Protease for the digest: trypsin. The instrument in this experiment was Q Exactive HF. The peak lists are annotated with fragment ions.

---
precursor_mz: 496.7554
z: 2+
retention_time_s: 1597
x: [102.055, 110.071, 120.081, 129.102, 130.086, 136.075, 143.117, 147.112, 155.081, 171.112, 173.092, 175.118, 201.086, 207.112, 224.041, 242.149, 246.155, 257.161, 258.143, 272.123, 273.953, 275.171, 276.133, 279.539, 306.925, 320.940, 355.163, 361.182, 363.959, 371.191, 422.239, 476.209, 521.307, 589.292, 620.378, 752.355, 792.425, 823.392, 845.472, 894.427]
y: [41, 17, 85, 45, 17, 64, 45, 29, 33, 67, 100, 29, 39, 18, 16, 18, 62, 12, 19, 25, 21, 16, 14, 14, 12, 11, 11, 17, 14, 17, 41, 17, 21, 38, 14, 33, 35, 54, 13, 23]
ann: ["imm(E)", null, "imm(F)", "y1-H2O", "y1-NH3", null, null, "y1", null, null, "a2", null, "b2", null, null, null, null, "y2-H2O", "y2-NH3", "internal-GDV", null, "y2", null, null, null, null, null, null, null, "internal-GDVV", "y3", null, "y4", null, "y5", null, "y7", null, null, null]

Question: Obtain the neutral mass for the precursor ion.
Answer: 991.496 Da [(m/z − 1.00728) × 2].

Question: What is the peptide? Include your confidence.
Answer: AEGDVVFQK
Reliability: 0.99

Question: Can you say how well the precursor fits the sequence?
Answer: Calc. m/z 496.7560, error -1.2 ppm.

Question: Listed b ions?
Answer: b2.

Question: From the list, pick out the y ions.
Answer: y1, y2, y3, y4, y5 and y7.